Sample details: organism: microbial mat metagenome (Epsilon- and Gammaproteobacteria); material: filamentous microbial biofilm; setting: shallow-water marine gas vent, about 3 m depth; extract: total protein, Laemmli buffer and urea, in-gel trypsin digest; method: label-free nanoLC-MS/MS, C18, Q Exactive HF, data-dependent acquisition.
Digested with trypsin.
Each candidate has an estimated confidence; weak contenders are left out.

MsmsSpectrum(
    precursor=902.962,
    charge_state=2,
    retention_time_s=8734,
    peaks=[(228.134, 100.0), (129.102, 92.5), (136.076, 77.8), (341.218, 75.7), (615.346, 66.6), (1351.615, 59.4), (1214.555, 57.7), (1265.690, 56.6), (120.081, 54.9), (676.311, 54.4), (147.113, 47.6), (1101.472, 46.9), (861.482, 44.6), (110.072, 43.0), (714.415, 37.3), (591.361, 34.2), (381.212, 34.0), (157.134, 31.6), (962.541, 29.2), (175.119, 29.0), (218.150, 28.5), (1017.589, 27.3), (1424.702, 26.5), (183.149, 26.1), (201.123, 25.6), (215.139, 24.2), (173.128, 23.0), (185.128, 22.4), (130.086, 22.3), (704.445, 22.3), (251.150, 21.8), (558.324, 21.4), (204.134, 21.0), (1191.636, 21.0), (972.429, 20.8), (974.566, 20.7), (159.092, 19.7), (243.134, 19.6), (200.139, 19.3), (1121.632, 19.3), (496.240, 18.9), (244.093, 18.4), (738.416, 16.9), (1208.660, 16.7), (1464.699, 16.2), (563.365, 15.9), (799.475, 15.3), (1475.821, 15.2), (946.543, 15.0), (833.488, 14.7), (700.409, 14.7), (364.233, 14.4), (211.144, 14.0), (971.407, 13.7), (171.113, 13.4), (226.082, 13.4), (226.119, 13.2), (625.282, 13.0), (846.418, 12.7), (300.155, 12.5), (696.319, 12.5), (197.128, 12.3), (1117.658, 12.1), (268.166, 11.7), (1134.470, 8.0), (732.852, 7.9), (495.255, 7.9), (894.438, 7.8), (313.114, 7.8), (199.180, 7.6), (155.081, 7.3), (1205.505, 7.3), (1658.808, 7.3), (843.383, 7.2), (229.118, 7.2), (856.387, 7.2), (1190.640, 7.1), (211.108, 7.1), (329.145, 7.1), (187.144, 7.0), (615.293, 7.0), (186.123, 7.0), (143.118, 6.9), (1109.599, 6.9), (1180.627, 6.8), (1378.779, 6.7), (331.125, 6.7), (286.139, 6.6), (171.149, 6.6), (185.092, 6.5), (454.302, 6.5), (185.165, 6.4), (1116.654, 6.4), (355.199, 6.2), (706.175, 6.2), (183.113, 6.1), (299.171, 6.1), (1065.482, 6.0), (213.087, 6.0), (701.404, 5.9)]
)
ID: LNLLHLEEFAEDYAK
Certainty: secure, 99%
PTMs: none; Monoisotopic mass: 1803.9043 Da; Matched intensity: 56%; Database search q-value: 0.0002; Order not fixed by the main ion series: none
Peak labels: {"110.072": "imm(H)", "120.081": "imm(F)", "129.102": "y_1-H2O", "130.086": "y_1-NH3", "136.076": "imm(Y)", "147.113": "y_1", "200.139": "a_2", "201.123": "y_2-NH3", "211.108": "b_2-NH3", "215.139": "LE-CO internal", "218.150": "y_2", "228.134": "b_2", "243.134": "LE internal", "251.150": "LH internal", "341.218": "b_3", "364.233": "LLH internal", "381.212": "y_3", "454.302": "b_4", "496.240": "y_4", "563.365": "a_5", "591.361": "b_5", "625.282": "y_5", "676.311": "y_11^2+", "696.319": "y_6", "704.445": "b_6", "732.852": "y_12^2+", "833.488": "b_7", "843.383": "y_7", "846.418": "y_14^2+", "894.438": "parent-NH3^2+", "972.429": "y_8", "1101.472": "y_9", "1109.599": "b_9", "1180.627": "b_10", "1214.555": "y_10", "1351.615": "y_11", "1424.702": "b_12", "1464.699": "y_12", "1658.808": "b_14"}
Another precursor seems to contribute: ENSPIGSFLFVGPTGVGK (2+), giving y_2 204.134, b_2 244.093, b_3 331.125, y_6 558.324, y_7 615.346, y_8 714.415, y_9 861.482, y_10 974.566, y_11 1121.632, y_12 1208.660, y_13 1265.690, y_14 1378.779, y_15 1475.821